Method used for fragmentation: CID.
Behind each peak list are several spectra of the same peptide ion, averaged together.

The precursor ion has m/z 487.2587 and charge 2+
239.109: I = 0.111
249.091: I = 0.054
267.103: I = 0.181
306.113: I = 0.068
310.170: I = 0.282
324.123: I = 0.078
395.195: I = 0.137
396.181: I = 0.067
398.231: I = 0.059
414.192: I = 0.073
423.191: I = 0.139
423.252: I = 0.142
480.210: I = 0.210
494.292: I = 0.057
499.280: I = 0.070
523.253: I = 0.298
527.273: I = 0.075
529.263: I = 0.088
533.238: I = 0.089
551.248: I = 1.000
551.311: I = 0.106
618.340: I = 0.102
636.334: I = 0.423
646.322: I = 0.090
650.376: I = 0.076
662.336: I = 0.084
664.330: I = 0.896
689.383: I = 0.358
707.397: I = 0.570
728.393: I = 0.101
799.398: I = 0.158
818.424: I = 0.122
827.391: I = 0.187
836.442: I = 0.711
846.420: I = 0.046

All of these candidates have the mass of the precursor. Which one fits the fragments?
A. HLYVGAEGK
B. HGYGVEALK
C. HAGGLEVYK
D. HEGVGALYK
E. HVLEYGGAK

D
b and y ions matched in the spectrum: 3 for A, 3 for B, 5 for C, 15 for D and 3 for E.

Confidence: high, 99%
Ion assignments: 239.109 -> a(2) | 249.091 -> b(2)-H2O | 267.103 -> b(2) | 306.113 -> b(3)-H2O | 310.170 -> y(2) | 324.123 -> b(3) | 395.195 -> a(4) | 414.192 -> b(8)^2 | 423.191 -> b(4) | 423.252 -> y(3) | 480.210 -> b(5) | 494.292 -> y(4) | 523.253 -> a(6) | 533.238 -> b(6)-H2O | 551.248 -> b(6) | 551.311 -> y(5) | 636.334 -> a(7) | 646.322 -> b(7)-H2O | 650.376 -> y(6) | 664.330 -> b(7) | 707.397 -> y(7) | 799.398 -> a(8) | 818.424 -> y(8)-H2O | 827.391 -> b(8) | 836.442 -> y(8)